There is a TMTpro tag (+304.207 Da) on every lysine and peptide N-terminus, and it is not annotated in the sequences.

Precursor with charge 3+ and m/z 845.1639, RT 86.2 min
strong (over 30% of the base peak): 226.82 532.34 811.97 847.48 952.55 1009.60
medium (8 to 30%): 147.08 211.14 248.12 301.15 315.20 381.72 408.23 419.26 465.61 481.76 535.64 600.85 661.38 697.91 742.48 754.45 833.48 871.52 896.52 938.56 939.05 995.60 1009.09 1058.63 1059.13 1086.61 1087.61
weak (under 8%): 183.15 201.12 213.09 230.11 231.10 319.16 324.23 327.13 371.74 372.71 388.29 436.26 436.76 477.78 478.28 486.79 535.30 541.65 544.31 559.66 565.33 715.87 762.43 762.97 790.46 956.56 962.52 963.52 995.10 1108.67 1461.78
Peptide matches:
#1 GAVETAEKLDAPLIVVATQ	99%
Modified residues: only the fixed ones | Molecular formula: C101[13C]14H195N23[15N]4O35 | Calculated mass: 2532.4660 Da | Explained intensity: 59% | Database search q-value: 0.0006 | Neutral mass: 2532.470 Da
Labelled peaks: {"y(1)": 147.08, "internal PL-CO": 183.15, "internal PL": 211.14, "y(2)-H2O": 230.11, "y(2)-NH3": 231.10, "y(2)": 248.12, "y(3)-H2O": 301.15, "y(3)": 319.16, "internal PLI": 324.23, "b(3)": 532.34, "b(4)": 661.38, "b(8)²⁺": 697.91, "b(9)²⁺": 754.45, "b(5)": 762.43, "internal EKLD": 790.46, "b(10)²⁺": 811.97, "b(6)": 833.48, "b(11)²⁺": 847.48, "b(13)²⁺": 952.55, "b(7)": 962.52, "b(14)²⁺": 1009.09, "b(14)²⁺ 13C": 1009.60, "b(15)²⁺": 1058.63, "b(15)²⁺ 13C": 1059.13}

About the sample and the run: Cleavage enzyme: trypsin. For these measurements the instrument was Orbitrap Fusion Lumos.